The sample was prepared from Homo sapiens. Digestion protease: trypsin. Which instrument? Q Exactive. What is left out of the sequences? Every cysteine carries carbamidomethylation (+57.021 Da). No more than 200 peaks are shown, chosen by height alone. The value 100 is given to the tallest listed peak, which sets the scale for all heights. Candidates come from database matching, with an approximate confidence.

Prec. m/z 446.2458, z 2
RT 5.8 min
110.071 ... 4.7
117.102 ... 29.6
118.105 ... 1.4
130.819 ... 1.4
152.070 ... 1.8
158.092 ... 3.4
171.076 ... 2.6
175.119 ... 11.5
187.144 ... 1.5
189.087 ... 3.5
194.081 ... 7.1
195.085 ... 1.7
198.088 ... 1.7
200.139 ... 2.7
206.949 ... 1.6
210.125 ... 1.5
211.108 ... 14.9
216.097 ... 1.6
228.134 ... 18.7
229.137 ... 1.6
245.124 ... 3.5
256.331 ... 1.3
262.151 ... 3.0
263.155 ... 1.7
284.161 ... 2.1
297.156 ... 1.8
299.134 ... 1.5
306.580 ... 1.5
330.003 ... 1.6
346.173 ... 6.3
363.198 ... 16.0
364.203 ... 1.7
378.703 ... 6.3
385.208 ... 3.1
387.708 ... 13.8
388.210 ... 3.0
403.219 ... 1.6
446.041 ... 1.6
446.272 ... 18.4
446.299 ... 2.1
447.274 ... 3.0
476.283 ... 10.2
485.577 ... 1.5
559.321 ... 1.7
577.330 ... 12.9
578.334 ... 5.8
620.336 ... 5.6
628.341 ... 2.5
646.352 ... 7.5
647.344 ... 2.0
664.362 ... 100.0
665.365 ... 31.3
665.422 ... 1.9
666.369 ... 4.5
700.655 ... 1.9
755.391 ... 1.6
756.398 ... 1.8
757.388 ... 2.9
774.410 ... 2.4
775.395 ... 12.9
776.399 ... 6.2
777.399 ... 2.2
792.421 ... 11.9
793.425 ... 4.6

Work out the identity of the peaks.
| m/z | ion |
|---|---|
| 175.119 | y1+ |
| 262.151 | y2+ |
| 363.198 | y3+ |
| 476.283 | y4+ |
| 577.330 | y5+ |
| 664.362 | y6+ |
| 792.421 | y7+ |
| 228.134 | b2+ |
| 158.092 | y1-NH3+ |
| 245.124 | y2-NH3+ |
| 346.173 | y3-NH3+ |
| 559.321 | y5-H2O+ |
| 646.352 | y6-H2O+ |
| 774.410 | y7-H2O+ |
| 775.395 | y7-NH3+ |
| 387.708 | y7-H2O++ |
| 210.125 | b2-H2O+ |
| 211.108 | b2-NH3+ |
| 297.156 | b3-H2O+ |
| 200.139 | a2+ |
| 171.076 | ST-H2O internal |
| 189.087 | ST internal |
| 198.088 | QS-H2O internal |
| 216.097 | QS internal |
| 403.219 | STIT internal |
| 229.137 | b2+ isotope |
| 364.203 | y3+ isotope |
| 388.210 | y7-H2O++ isotope |
| 578.334 | y5+ isotope |
| 665.365 | y6+ isotope |
| 666.369 | y6+ 2nd isotope |
| 776.399 | y7-NH3+ isotope |
| 777.399 | y7-NH3+ 2nd isotope |
| 793.425 | y7+ isotope |

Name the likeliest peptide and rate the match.
1. VQSTITSR, very likely

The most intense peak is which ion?
That peak, m/z 664.362, is y6+: the last 6 residues (STITSR), charge 1+.

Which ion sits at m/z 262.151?
The peak at m/z 262.151 is assigned to y2+, which represents the last 2 residues (SR), charge 1+.